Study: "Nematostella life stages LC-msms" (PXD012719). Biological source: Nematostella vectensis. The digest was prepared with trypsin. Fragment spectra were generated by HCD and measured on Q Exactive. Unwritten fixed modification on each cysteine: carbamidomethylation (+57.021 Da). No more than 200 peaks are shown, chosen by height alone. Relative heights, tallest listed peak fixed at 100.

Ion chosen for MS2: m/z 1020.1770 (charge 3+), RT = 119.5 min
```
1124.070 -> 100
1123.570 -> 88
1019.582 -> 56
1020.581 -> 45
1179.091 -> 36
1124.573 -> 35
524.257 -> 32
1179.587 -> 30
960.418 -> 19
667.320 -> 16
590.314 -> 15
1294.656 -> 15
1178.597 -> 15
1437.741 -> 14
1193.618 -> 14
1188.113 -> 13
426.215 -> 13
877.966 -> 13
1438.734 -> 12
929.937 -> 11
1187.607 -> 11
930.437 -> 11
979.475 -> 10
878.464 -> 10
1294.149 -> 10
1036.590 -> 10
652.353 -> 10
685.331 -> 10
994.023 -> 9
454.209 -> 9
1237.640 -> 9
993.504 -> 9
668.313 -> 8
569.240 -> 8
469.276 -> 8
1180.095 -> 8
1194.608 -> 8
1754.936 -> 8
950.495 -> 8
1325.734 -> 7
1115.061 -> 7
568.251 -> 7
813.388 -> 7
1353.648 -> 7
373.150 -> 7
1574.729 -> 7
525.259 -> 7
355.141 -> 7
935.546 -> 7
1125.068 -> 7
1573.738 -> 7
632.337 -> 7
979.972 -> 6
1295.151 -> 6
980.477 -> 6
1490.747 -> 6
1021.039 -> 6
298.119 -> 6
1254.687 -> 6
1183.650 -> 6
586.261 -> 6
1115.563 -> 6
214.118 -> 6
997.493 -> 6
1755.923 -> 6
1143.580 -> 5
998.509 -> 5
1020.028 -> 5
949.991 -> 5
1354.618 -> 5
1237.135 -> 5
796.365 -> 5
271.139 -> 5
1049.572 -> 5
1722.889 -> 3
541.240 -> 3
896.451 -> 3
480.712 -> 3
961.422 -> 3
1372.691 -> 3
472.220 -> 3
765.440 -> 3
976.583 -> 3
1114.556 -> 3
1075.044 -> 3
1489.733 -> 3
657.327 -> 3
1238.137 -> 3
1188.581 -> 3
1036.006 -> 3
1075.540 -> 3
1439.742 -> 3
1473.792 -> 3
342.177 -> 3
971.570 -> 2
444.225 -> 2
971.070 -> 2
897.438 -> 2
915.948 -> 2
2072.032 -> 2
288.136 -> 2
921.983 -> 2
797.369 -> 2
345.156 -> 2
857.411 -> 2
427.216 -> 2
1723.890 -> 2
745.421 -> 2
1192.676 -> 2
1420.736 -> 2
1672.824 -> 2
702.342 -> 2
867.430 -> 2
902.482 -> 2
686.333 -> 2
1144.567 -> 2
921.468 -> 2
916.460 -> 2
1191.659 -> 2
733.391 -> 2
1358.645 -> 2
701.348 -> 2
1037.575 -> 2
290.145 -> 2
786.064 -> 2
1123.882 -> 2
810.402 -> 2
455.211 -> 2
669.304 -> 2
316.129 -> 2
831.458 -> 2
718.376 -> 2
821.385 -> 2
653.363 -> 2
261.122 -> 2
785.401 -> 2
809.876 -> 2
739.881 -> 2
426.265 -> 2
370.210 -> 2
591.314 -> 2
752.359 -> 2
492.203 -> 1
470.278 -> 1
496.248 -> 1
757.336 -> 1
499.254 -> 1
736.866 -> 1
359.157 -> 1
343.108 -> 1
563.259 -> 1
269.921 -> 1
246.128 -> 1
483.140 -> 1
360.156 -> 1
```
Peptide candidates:
1) EWGVNVQPYSGSPANFAAFTGLLKPHDR (confidence 0.99)
Matched intensity: 60%
Backbone bonds with an ion: 19 of 27
Protein: glycine hydroxymethyltransferase (NEMVEDRAFT_v1g184037, A7S060)
Protein positions: 123-150
Precursor neutral mass: 3057.509 Da
Order taken from the database: E1-W2, G11-S12, P13-F16, G21-L22, P25-H26, D27-R28
Peak labels: 290.145 y2, 524.257 y4, 652.353 y5, 765.440 y6, 935.546 y8, 1036.590 y9, 1183.650 y10, 1254.687 y11, 1325.734 y12, 1754.936 y16, 877.966 y16++, 949.991 y18++, 993.504 y19++, 1075.044 y20++, 1123.570 y21++, 1187.607 y22++, 1237.135 y23++, 1294.149 y24++, 316.129 b2, 373.150 b3, 472.220 b4, 586.261 b5, 685.331 b6, 813.388 b7, 785.401 y14-NH3++, 1114.556 y21-H2O++, 1115.061 y21-NH3++, 1178.597 y22-H2O++, 1179.091 y22-NH3++, 298.119 b2-H2O, 355.141 b3-H2O, 454.209 b4-H2O, 568.251 b5-H2O, 569.240 b5-NH3, 667.320 b6-H2O, 668.313 b6-NH3, 796.365 b7-NH3, 288.136 a2, 345.156 a3, 444.225 a4, 214.118 internal VN, 261.122 internal PY, 271.139 internal GVN, 342.177 internal NVQ, 370.210 internal GVNV, 455.211 b4-H2O isotope, 525.259 y4 isotope, 653.363 y5 isotope, 686.333 b6 isotope, 797.369 b7-NH3 isotope, 878.464 y16++ isotope, 950.495 y18++ isotope, 1075.540 y20++ isotope, 1115.563 y21-NH3++ isotope, 1124.070 y21++ isotope, 1124.573 y21++ 2nd isotope, 1125.068 y21++ 3rd isotope, 1179.587 y22-NH3++ isotope, 1180.095 y22-NH3++ 2nd isotope, 1188.113 y22++ isotope, 1237.640 y23++ isotope, 1238.137 y23++ 2nd isotope, 1294.656 y24++ isotope, 1295.151 y24++ 2nd isotope